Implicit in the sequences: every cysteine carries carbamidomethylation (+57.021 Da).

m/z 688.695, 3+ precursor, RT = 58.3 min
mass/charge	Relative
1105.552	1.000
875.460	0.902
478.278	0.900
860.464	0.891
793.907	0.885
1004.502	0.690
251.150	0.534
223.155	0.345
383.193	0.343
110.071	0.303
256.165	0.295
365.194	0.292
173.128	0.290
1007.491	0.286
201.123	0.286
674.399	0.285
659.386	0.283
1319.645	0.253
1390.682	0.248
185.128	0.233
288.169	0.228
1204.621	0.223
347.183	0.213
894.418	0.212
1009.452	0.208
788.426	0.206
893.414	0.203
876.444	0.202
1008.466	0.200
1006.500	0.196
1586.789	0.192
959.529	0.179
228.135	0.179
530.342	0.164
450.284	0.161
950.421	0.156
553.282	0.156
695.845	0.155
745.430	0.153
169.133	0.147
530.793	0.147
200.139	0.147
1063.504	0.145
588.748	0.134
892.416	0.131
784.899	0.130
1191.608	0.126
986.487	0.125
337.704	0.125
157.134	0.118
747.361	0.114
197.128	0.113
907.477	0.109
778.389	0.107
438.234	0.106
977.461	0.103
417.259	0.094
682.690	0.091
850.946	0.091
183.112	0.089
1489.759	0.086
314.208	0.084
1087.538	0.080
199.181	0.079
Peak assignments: y9 = 1105.55, y7 = 875.46, b4 = 478.28, b8 = 860.46, y14^2+ = 793.91, y8 = 1004.50, b2 = 251.15, a2 = 223.16, PVAD internal = 383.19, immonium H = 110.07, b3 = 365.19, VT-CO internal = 173.13, VT internal = 201.12, b6 = 674.40, y5 = 659.39, y11 = 1319.65, y12 = 1390.68, b5^2+ = 288.17, y10 = 1204.62, b3-H2O = 347.18, y6 = 788.43, b9 = 959.53, LN internal = 228.14, y4 = 530.34, a4 = 450.28, y9^2+ = 553.28, y12^2+ = 695.85, b7 = 745.43, PV-CO internal = 169.13, b10^2+ = 530.79, LN-CO internal = 200.14, y14-H2O^2+ = 784.90, y8-H2O = 986.49, b6^2+ = 337.70, PV internal = 197.13, y16^2+ = 907.48, y7^2+ = 438.23, y3 = 417.26, precursor-H2O^3+ = 682.69, VT-H2O internal = 183.11, y13 = 1489.76, y9-H2O = 1087.54
Putative IDs:
  HLNIPVADVTESEELNRK [99%]
PTMs: none
Elemental formula: C88H146N26O31
Share of listed intensity explained: 77%
Organism: Toxoplasma gondii
Neutral mass: 2063.063 Da

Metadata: The sample originates from Toxoplasma gondii ME49. Sample conditions: strain: ME49; extract: in-gel tryptic digest. Peptides were generated by digestion with trypsin. Acquisition was done on Orbitrap Eclipse.